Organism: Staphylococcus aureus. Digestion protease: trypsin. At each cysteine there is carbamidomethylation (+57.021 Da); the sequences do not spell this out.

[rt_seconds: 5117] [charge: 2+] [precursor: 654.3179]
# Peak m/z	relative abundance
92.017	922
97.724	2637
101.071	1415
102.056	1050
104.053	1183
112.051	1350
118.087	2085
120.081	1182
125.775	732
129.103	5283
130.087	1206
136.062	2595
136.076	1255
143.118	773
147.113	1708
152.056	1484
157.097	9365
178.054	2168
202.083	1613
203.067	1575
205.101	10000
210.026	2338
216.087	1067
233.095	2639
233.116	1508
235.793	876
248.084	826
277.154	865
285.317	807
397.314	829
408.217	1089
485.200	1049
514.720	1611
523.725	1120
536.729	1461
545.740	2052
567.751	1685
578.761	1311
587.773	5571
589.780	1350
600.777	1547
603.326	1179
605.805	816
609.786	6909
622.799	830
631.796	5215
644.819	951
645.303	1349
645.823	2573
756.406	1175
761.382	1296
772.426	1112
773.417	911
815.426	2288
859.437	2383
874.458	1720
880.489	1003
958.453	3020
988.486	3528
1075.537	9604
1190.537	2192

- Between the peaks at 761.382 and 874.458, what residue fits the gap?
  The spacing of 113.076 matches leucine or isoleucine (L/I), whose residue mass is 113.084.

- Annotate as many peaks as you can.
  118.09,y1+
233.12,y2+
761.38,y7+
874.46,y8+
233.10,b2+
859.44,b8+
988.49,b9+
1075.54,b10+
1190.54,b11+
205.10,a2+
645.30,p-H2O++
102.06,imm. E
104.05,imm. M

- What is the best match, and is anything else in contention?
  * TMSNLRGVESDV (99%)